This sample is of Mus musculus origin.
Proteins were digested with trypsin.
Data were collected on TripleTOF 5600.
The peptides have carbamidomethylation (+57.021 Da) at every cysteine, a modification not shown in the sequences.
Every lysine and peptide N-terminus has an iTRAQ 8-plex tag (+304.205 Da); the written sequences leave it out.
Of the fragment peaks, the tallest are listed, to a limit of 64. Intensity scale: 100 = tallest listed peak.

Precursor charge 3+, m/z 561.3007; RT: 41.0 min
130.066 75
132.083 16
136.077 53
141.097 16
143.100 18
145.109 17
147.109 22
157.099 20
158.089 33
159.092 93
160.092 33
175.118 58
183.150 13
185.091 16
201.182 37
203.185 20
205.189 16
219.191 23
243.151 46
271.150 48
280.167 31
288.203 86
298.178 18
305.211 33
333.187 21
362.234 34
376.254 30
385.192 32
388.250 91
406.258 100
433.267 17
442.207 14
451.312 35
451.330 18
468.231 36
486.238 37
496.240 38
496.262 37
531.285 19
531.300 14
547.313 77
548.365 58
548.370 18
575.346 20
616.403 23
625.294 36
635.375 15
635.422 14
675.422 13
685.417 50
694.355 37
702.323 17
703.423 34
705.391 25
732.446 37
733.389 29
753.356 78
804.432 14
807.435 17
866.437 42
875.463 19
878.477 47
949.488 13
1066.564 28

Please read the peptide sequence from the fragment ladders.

The precursor has m/z 561.3007 and charge 3+, which gives a neutral mass of 1680.880 Da.

y series, C-terminal residue first, counted from water plus a proton (19.018):
y1 175.118: +156.100 = R
y2 288.203: +113.085 = L/I
y4 531.285: +243.082 = possibly D + Q, or E + N, or G + W
y5 694.355: +163.070 = Y
y6 807.435: +113.080 = L/I
y7 878.477: +71.042 = A
Last y ion to MH+: 803.41 = a stretch of undetermined residues

b series, reading in from the N-terminus, initial value a proton (1.007):
b1 376.254: +375.247 = A with the terminal +304.21
b2 433.267: +57.013 = G
b3 547.313: +114.046 = N
b4 733.389: +186.076 = W
b5 804.432: +71.043 = A
b6 875.463: +71.031 = A

That gives AGNWAALY<gap 243.082>LR; these steps do not settle the rest. Any L could be I.

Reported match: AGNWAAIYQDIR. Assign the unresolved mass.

The gap of 243.082 is QD, calculated 243.086.
Peptide mass: 1680.889 Da (calculated).

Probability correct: 0.99
Ion assignments: 136.077 = imm Y; 159.092 = imm W; 175.118 = y1; 288.203 = y2; 305.211 = whole tag; 376.254 = b1; 433.267 = b2; 531.285 = y4; 547.313 = b3; 694.355 = y5; 733.389 = b4; 804.432 = b5; 807.435 = y6; 875.463 = b6; 878.477 = y7